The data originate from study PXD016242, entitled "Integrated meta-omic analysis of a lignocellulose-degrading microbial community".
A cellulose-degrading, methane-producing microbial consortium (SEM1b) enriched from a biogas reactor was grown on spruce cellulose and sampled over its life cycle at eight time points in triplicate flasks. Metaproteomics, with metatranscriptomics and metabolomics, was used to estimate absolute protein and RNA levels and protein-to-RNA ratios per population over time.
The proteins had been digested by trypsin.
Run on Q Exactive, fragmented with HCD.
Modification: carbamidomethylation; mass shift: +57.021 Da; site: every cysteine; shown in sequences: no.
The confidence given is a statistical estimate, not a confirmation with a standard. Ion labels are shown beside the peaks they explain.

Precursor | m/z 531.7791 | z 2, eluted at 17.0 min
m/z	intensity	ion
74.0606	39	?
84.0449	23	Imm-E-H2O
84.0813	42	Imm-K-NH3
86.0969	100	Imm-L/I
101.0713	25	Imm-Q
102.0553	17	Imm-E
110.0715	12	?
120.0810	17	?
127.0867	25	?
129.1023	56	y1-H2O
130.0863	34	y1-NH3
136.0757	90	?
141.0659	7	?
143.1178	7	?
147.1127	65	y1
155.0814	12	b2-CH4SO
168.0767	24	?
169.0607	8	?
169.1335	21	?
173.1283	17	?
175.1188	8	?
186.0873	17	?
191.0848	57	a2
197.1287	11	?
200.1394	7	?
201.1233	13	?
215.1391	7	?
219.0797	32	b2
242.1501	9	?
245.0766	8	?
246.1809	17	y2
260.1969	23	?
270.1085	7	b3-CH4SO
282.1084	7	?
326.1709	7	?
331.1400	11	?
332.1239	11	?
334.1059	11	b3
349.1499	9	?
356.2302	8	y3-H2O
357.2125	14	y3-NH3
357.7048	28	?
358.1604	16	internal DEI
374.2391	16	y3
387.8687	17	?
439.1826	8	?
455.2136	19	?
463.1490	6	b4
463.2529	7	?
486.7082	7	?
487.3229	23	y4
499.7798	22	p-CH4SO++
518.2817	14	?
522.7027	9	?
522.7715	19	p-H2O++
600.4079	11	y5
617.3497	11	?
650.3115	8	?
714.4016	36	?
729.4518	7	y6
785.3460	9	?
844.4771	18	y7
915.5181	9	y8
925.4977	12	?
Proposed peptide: M[Oxidation]ADEIIQVK [very high, 99%]
Mods: oxidation on M1
Chemical formula: C45H79N11O16S
Theoretical neutral mass: 1061.5427 Da
Mass error: +0.9 ppm
Bonds covered: 8 of 8
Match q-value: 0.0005
From protein: non-specific protein-tyrosine kinase (Cthe_1363, A3DF66)
Position in protein: 145-153